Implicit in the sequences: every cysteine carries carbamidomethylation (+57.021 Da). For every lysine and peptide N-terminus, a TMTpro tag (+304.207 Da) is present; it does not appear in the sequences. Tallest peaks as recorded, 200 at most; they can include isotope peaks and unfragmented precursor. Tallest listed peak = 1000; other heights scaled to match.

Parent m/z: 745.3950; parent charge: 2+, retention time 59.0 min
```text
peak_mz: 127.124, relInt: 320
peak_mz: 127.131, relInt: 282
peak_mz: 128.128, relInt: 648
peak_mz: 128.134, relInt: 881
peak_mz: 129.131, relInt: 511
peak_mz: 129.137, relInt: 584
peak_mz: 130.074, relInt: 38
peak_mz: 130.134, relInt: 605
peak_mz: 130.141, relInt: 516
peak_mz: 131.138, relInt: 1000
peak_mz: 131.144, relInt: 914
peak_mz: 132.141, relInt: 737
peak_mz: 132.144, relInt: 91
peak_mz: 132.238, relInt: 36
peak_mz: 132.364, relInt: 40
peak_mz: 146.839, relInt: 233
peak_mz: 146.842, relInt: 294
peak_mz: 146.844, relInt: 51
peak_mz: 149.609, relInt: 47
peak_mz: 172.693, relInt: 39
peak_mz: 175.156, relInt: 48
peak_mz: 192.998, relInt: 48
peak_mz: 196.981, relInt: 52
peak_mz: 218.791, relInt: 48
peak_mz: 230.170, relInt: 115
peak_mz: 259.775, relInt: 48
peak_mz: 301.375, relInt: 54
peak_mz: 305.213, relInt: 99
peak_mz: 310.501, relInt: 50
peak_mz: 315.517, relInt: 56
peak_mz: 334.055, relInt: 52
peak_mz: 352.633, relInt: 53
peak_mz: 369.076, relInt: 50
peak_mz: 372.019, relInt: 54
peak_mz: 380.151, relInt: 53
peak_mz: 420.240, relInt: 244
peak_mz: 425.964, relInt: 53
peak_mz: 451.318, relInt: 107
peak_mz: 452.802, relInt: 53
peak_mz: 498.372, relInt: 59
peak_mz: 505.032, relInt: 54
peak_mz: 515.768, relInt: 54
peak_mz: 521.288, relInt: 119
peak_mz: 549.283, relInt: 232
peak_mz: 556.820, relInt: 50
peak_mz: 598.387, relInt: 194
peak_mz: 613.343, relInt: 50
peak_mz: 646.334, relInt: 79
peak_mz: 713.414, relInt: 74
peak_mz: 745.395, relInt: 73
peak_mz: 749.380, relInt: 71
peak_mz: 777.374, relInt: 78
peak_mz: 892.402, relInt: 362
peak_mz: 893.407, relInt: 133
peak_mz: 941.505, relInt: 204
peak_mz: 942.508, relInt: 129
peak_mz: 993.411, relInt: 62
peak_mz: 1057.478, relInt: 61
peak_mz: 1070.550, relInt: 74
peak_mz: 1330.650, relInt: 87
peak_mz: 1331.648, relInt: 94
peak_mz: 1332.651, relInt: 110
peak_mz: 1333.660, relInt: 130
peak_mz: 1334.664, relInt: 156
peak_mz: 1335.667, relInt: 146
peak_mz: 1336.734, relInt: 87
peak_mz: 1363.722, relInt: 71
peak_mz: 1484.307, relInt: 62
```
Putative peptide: DEPMDFK (firm, 99%)
Chemical formula: C54[13C]14H106N10[15N]4O20S
Monoisotopic mass: 1488.7780 Da
Backbone bonds with an ion: 6 of 6
From protein: Collagen alpha-1(III) chain (COL3A1, P02461)
Protein positions: 1222-1228
Measured neutral mass: 1488.775 Da
Cleavage: one end was not made by the enzyme
Order not fixed by the main ion series: none
Peaks accounted for: y1 451.318, y2 598.387, y3 713.414, y5 941.505, y6 1070.550, b1 420.240, b2 549.283, b3 646.334, b4 777.374, b5 892.402, a2 521.288, a4 749.380, precursor²⁺ 745.395, cleaved tag 305.213, reporter ion 127.124, reporter ion 127.131, reporter ion 128.128, reporter ion 128.134, reporter ion 129.131, reporter ion 129.137, reporter ion 130.134, reporter ion 130.141, reporter ion 131.138, reporter ion 131.144, reporter ion 132.141, reporter ion 132.144, b5+i 893.407, y5+i 942.508

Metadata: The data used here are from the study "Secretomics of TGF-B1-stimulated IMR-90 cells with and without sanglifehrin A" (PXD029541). The sample material stems from Homo sapiens. Sample details: strain: IMR-90; material: lung fibroblast culture supernatant (secretome); method: TMT multiplexed, Orbitrap Fusion Lumos; extract: tryptic peptides. Digested with trypsin.